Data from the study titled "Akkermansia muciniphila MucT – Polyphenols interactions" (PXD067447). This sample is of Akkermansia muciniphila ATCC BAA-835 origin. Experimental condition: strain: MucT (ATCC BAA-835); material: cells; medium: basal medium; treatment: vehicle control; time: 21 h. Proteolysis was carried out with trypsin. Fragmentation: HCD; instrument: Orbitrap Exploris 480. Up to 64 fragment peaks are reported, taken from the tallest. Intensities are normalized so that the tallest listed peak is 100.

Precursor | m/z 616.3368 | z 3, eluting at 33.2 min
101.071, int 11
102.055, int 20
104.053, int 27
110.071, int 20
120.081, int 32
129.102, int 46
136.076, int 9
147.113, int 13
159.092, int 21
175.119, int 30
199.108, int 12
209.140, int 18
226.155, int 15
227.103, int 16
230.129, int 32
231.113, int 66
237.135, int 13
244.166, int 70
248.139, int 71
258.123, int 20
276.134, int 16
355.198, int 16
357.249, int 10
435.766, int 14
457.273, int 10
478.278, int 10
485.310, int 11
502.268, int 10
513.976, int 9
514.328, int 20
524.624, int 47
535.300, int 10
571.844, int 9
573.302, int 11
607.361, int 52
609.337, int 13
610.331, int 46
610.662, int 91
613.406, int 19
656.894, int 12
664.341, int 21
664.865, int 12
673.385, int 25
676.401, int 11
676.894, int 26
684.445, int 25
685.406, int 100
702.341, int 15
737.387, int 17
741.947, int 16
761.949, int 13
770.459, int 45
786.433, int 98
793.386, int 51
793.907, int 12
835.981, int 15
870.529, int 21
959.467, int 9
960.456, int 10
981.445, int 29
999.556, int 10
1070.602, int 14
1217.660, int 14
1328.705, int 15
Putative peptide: QFPEKFAEWAKQLPK (0.99)
Chemical formula: C89H131N21O22 | Mass error: +5.8 ppm | Intensity explained: 56% | Protein's organism: Akkermansia muciniphila | Precursor neutral mass: 1845.989 Da
Assigned peaks: a1 at 101.071, imm E at 102.055, imm F at 120.081, y1-H2O at 129.102, y1 at 147.113, imm W at 159.092, PE-CO internal at 199.108, y2-H2O at 226.155, PE internal at 227.103, y2 at 244.166, a2 at 248.139, b2-H2O at 258.123, b2 at 276.134, PEK internal at 355.198, y3 at 357.249, y7^2 at 435.766, y4 at 485.310, FPEK internal at 502.268, y13^3 at 524.624, PEKFA internal at 573.302, y10^2 at 609.337, parent-H2O^3 at 610.331, parent-NH3^3 at 610.662, y5 at 613.406, y11-NH3^2 at 664.865, y11^2 at 673.385, y6 at 684.445, PEKFAE internal at 702.341, y13^2 at 786.433, b13-NH3^2 at 793.907, y7 at 870.529, b8-H2O at 959.467, b8-NH3 at 960.456, y8 at 999.556, y9 at 1070.602, y10 at 1217.660